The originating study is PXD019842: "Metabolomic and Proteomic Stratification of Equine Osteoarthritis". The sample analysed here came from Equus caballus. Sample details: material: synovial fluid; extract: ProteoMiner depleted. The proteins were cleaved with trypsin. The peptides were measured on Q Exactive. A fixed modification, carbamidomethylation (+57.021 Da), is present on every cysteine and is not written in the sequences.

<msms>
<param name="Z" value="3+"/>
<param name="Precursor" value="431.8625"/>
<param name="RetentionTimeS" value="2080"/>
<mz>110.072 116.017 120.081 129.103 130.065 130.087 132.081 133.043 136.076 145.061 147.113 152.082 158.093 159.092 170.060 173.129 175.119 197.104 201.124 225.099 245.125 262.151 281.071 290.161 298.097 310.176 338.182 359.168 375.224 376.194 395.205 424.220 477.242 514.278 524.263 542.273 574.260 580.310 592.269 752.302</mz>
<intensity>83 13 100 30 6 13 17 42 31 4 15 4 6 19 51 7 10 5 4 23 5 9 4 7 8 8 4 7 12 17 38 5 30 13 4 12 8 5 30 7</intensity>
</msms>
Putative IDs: {"HSLGFCDTNSR": "firm"}
Modifications: only the fixed ones; Precursor mass error: +6.9 ppm; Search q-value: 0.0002; Residues the ladder does not order: H1-S2
Matched peaks:
  175.119 y1
  262.151 y2
  376.194 y3
  477.242 y4
  592.269 y5
  752.302 y6
  225.099 b2
  338.182 b3
  395.205 b4
  542.273 b5
  158.093 y1-NH3
  245.125 y2-NH3
  359.168 y3-NH3
  574.260 y5-H2O
  524.263 b5-H2O
  197.104 a2
  514.278 a5
  173.129 int(SL-CO)
  201.124 int(SL)
  110.072 imm. H
  120.081 imm. F
  133.043 imm. C(cam)